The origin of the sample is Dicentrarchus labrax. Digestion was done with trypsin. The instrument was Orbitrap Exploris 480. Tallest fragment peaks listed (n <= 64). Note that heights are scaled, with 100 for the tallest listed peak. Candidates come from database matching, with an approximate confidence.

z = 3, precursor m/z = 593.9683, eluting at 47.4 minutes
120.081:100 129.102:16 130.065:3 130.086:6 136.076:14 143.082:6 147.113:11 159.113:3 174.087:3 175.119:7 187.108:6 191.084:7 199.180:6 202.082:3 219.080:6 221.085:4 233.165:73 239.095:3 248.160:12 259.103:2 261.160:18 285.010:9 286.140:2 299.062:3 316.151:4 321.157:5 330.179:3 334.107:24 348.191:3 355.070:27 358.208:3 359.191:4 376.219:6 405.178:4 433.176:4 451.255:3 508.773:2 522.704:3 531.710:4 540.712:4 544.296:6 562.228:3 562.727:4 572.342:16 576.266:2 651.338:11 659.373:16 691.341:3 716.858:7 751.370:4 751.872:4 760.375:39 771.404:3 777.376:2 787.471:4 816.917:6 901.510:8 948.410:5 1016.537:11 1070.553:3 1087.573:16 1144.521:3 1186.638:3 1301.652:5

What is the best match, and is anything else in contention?
FLSMDVADNKSPVQTK 99%

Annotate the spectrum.
F immonium = 120.081, y1-H2O = 129.102, y1-NH3 = 130.086, y1 = 147.113, internal SM-CO = 191.084, internal SM = 219.080, a2 = 233.165, y2 = 248.160, b2 = 261.160, internal DVA = 286.140, b3-H2O = 330.179, internal SMD = 334.107, b3 = 348.191, y3-H2O = 358.208, y3-NH3 = 359.191, y3 = 376.219, internal SMDV = 433.176, y8++ = 451.255, y9++ = 508.773, y10++ = 544.296, y5 = 572.342, y12++ = 651.338, y6 = 659.373, y13++ = 716.858, y14-H2O++ = 751.370, y14-H2O++ isotope = 751.872, y14++ = 760.375, y7 = 787.471, y15++ = 816.917, y8 = 901.510, y9 = 1016.537, y10-NH3 = 1070.553, y10 = 1087.573, y11 = 1186.638

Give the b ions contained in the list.
b2 and b3.

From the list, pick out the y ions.
y1, y2, y3, y5, y6, y7, y8, y9, y10, y11, y12, y13, y14 and y15.